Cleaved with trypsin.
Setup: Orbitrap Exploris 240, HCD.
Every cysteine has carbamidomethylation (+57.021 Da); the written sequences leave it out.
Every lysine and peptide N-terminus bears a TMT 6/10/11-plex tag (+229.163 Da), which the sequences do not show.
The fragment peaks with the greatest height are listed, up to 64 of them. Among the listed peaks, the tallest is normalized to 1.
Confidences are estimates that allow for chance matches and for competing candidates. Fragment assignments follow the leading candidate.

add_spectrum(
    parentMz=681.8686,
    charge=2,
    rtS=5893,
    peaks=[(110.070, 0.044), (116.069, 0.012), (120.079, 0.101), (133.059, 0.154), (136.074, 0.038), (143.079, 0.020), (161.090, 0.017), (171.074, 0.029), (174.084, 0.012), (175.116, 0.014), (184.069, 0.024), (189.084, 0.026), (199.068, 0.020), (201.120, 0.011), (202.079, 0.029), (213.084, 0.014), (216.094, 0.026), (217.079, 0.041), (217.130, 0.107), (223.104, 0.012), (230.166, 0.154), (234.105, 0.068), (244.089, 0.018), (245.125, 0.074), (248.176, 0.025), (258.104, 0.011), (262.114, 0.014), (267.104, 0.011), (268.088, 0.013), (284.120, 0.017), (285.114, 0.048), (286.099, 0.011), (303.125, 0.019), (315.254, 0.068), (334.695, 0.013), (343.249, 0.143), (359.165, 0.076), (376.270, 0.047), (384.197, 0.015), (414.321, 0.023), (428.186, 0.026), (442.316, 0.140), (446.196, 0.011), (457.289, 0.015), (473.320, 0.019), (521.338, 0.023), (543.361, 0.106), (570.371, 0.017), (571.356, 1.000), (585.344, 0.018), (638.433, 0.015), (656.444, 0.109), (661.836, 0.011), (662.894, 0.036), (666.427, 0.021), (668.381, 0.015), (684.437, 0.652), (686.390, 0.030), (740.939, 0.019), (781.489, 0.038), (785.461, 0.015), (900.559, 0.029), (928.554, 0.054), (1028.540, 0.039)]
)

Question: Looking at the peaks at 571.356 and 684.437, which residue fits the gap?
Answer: gap=113.081; residue=leucine or isoleucine (L/I); residue mass=113.084

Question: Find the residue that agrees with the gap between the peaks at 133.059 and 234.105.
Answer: Gap of 101.046 observed, consistent with residue mass 101.048 for threonine (T).

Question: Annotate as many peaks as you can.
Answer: 133.06: y1, 234.11: y2, 343.25: b1, 442.32: b2, 571.36: b3, 684.44: b4, 781.49: b5, 928.55: b6, 216.09: y2-H2O, 217.08: y2-NH3, 303.13: y3-H2O, 666.43: b4-H2O, 315.25: a1, 414.32: a2, 543.36: a3, 656.44: a4, 900.56: a6, 161.09: internal ST-CO, 171.07: internal ST-H2O, 174.08: internal NS-CO, 184.07: internal NS-H2O, 189.08: internal ST, 202.08: internal NS, 217.13: internal PF-CO, 245.13: internal PF, 262.11: internal FN, 359.17: internal PFN, 446.20: internal PFNS, 120.08: imm(F), 230.17: intact tag

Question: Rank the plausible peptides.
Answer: IVEIPFNSTN
Reliability: firm
Competing matches: none

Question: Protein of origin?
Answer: Sodium/potassium-transporting ATPase subunit alpha-1 (Atp1a1, Q8VDN2), residues 477 to 486.